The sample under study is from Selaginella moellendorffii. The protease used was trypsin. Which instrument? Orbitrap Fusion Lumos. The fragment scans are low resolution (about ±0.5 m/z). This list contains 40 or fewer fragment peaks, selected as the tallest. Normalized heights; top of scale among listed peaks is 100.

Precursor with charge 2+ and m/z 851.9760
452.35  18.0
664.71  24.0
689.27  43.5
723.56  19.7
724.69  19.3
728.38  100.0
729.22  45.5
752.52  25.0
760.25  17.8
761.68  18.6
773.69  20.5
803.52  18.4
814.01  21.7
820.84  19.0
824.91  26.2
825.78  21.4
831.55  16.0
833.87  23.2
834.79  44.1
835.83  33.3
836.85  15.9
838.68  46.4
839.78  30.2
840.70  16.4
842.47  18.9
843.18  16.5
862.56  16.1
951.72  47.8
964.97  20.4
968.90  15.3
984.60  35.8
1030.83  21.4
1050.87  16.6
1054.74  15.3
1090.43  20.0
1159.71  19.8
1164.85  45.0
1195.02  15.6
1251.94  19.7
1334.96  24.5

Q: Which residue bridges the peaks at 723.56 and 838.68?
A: The separation is 115.12, consistent with aspartate (D) at residue mass 115.03.

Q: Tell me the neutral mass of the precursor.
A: In daltons, 1701.937, from (m/z − 1.00728) × 2.

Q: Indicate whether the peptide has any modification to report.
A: No modification to report.

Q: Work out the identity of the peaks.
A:
452.35	y3
723.56	y6
838.68	y7
951.72	y8
1164.85	y10
1334.96	y12
760.25	y14^2+
1251.94	b13
1050.87	y9 or b11-NH3
843.18	p-H2O^2+
839.78	y7 M+1

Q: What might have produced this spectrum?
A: {"ALALGINVLDSAINYR": 0.99}

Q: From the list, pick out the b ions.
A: b13.

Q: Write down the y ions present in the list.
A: y3, y6, y7, y8, y10, y12 and y14.